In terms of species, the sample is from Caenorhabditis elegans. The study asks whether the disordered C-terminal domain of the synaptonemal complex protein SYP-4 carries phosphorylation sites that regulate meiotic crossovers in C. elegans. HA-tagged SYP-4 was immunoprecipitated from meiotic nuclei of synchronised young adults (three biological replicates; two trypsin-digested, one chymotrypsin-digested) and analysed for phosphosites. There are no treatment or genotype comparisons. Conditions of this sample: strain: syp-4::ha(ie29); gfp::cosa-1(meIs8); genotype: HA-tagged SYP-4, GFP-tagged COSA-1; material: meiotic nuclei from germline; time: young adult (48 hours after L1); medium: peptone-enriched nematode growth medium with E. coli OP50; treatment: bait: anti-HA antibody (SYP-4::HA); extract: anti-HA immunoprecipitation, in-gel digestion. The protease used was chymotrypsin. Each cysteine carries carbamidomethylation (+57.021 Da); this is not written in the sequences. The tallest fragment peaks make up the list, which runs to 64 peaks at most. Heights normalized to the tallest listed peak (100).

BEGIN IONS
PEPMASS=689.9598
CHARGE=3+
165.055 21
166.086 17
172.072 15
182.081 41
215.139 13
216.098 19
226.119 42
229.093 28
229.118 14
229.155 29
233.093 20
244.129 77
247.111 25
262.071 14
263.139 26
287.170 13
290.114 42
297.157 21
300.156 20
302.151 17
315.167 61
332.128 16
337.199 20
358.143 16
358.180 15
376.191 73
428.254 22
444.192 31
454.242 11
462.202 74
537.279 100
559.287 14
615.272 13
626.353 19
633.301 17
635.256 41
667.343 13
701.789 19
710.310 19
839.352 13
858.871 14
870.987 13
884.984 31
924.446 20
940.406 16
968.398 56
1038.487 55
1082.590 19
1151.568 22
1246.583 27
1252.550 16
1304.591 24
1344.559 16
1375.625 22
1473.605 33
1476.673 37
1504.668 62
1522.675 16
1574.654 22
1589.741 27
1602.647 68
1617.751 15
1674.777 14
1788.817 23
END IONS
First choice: no confident match